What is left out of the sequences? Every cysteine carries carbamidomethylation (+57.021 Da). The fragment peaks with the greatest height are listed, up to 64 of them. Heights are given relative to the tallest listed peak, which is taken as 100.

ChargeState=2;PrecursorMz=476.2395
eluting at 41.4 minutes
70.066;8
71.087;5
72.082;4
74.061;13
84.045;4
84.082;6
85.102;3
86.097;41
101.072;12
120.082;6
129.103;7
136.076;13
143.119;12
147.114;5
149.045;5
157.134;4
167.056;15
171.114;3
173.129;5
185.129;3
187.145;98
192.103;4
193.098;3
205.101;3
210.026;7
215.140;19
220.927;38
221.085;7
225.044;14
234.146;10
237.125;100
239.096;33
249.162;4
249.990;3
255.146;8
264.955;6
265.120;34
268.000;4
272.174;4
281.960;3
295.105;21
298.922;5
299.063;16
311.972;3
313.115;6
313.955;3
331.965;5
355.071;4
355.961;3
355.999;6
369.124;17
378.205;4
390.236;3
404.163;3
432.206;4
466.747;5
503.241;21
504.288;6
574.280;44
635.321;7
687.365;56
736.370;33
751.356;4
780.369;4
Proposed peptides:
1. TYLAACPR (0.99)
Elemental formula: C41H66N12O12S
Precursor error: +0.1 ppm
Explained intensity: 42%
Backbone bonds with an ion: 5 of 7
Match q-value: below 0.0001
Neutral mass: 950.464 Da
Order taken from the database: T1-Y2, P7-R8
Peak annotations:
70.07: immonium P
74.06: a1
86.10: immonium L/I
136.08: immonium Y
157.13: internal-LA-CO
185.13: internal-LA
237.13: a2
255.15: y2-NH3
265.12: b2
272.17: y2
378.21: b3
432.21: y3
503.24: y4
574.28: y5
687.37: y6

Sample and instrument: Proteins were digested with trypsin. The mass spectrometer used for acquisition was Q Exactive.